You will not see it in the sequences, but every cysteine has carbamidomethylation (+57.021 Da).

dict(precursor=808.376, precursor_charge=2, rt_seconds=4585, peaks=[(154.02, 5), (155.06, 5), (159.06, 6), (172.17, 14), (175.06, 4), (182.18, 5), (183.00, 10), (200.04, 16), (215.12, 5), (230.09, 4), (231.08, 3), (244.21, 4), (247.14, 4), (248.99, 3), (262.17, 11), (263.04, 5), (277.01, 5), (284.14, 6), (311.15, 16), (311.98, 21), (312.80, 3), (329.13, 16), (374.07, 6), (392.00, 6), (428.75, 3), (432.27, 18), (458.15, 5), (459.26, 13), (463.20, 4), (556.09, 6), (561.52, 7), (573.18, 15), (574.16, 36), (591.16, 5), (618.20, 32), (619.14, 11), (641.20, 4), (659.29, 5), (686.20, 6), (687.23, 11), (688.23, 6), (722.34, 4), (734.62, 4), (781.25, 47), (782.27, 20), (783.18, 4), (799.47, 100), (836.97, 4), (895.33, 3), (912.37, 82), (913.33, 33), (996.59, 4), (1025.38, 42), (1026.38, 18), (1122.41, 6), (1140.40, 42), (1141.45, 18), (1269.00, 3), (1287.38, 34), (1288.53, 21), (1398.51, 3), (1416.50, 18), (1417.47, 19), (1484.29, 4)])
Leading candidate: QAEFDIMYGEGISR (99%)
Formula: C70H106N18O24S; Calculated monoisotopic mass: 1614.7348 Da; Share of listed intensity explained: 82%; Bond coverage: 10 of 13; Precursor neutral mass: 1614.737 Da; Stretches of unproven order: Q1-A2, G9-E10, G11-I12
Labelled peaks: 799.47 is precursor-H2O++, 912.37 is y8, 781.25 is y7, 1025.38 is y9, 1140.40 is y10, 574.16 is b5-NH3, 1287.38 is y11, 913.33 is y8 isotope, 618.20 is y6, 1288.53 is y11 isotope, 311.98 is b3-NH3, 782.27 is y7 isotope, 1417.47 is y12 isotope, 1026.38 is y9 isotope, 432.27 is y4, 1141.45 is y10 isotope, 1416.50 is y12, 311.15 is b3-H2O, 329.13 is b3, 200.04 is b2, 573.18 is b5-H2O, 619.14 is y6 isotope, 687.23 is b6-NH3, 262.17 is y2, 183.00 is b2-NH3, 1122.41 is y10-H2O, 686.20 is b6-H2O, 688.23 is b6-NH3 isotope, 591.16 is b5, 458.15 is b4-H2O, 175.06 is y1, 1398.51 is y12-H2O, 895.33 is y8-NH3

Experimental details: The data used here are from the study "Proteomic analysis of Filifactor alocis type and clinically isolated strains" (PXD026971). The analysed material came from Filifactor alocis. Recorded for this sample: material: cells; medium: fastidious anaerobe agar; time: 3 days; extract: tryptic digest (PreOmics iST). The digestion used trypsin. Tandem mass spectra were obtained on Orbitrap Fusion by means of HCD fragmentation. Fragment tolerance: 0.5 m/z.